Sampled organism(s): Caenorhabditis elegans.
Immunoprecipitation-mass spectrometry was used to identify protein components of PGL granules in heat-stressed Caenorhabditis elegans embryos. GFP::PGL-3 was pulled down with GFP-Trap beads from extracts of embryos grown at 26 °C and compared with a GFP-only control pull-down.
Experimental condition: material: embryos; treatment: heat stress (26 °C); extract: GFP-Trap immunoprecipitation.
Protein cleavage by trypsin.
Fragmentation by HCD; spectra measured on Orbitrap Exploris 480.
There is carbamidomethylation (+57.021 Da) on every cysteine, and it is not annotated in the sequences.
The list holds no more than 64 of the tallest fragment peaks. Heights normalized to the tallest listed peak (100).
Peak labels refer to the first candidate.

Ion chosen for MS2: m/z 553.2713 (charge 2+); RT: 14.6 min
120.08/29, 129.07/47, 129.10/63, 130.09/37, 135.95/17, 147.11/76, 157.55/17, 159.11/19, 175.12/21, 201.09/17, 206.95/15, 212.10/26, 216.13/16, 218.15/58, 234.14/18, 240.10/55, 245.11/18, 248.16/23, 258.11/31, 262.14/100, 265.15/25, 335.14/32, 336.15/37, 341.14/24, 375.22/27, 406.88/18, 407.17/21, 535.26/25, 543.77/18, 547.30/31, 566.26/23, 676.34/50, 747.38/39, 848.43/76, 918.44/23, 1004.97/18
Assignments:
y1-H2O	129.10
y1-NH3	130.09
y1	147.11
b2-H2O	240.10
y2	248.16
b2	258.11
y5-H2O^2	265.15
b3-H2O	341.14
y5	547.30
y6	676.34
y7	747.38
y8	848.43
Candidate sequences:
1. EQTAEDLATK - 99%
Modified residues: none
Elemental formula: C45H76N12O20
Calculated mass: 1104.5299 Da
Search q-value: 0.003
Protein: Protein timeless homolog (tim-1, G5EDN3)
Residues: 225-234
Taxon: Caenorhabditis elegans